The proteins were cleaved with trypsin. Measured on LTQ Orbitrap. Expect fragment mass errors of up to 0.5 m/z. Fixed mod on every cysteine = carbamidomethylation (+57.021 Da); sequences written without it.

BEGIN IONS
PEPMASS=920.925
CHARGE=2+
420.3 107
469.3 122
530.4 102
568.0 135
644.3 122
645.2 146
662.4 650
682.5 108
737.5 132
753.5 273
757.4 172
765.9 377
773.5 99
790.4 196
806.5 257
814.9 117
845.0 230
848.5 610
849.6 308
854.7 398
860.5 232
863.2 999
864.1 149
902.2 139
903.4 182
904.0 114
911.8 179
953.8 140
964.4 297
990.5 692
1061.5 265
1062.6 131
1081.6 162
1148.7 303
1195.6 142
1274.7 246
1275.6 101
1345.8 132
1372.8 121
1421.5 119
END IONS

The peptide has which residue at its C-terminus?
K = lysine.

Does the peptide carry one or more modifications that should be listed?
Yes. Present: phosphorylation on S7.

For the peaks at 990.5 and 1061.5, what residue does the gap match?
gap=71.0; residue=alanine (A); residue mass=71.0

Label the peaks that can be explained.
y4 420.3 | y6 +NQ 662.4 | y7 +Q 790.4 | y9 +LS 990.5 | y10 +A 1061.5 | y11 +S 1148.7 | y16^2+ 814.9 | b5 469.3 | b10 964.4 | b14 1421.5 | y6-H2O 644.3 | y6-NH3 645.2 | y8-NH3 860.5 | y13-H3PO4 1274.7 | y14-H3PO4 1345.8 | y15-H3PO4^2+ 737.5 | y16-H3PO4^2+ 765.9 | b8-H3PO4 682.5 | b9-H3PO4 753.5 | b12-H3PO4 1081.6 | b13-H3PO4 1195.6 | prec-H2O^2+ 911.8 | y10 isotope 1062.6

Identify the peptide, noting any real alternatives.
VLGQAGS[Phospho]SALSQNQSGEK
Chance of being right: 0.95
Also possible: VLGQAGSS[Phospho]ALSQNQSGEK - 0.05
Too few site-determining ions to place the modification firmly.

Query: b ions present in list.
b5, b10 and b14.

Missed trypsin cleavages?
No site was missed.

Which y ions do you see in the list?
y4, y6, y7, y9, y10, y11 and y16.

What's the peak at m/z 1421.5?
At m/z 1421.5 the ion is b14, which denotes the first 14 residues (VLGQAGSSALSQNQ), charge 1+.